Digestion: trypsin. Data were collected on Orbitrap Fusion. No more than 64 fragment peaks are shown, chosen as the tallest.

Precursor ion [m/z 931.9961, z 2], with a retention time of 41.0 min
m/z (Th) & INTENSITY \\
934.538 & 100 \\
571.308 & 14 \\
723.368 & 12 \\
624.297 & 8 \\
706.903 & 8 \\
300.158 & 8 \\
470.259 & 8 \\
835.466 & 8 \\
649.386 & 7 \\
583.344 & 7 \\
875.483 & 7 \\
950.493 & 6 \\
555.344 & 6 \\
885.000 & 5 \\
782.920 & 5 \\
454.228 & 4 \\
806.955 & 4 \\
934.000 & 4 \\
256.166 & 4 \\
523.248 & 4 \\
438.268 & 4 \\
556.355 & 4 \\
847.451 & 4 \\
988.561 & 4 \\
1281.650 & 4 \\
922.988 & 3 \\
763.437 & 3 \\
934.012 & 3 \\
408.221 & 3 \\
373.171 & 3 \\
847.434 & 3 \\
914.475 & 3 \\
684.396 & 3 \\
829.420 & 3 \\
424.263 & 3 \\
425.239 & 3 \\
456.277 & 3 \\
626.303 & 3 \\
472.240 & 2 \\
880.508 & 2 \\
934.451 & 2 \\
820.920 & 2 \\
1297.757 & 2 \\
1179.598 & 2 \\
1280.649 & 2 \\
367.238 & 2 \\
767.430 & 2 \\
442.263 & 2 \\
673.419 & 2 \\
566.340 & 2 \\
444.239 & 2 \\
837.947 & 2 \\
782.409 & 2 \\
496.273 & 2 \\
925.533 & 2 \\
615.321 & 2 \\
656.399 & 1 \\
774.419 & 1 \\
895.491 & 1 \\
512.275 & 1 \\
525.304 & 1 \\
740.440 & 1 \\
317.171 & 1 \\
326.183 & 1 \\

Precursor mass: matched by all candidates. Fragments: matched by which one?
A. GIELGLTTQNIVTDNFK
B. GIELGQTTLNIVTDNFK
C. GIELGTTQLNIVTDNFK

(A)

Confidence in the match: 0.99
Assignments:
408.221: y3
523.248: y4
624.297: y5
723.368: y6
950.493: y8
1179.598: y10
1280.649: y11
782.409: y14++
300.158: b3
470.259: b5
583.344: b6
684.396: b7
837.947: y15-H2O++
767.430: b8-H2O
895.491: b9-H2O
442.263: a5
656.399: a7
922.988: precursor-H2O++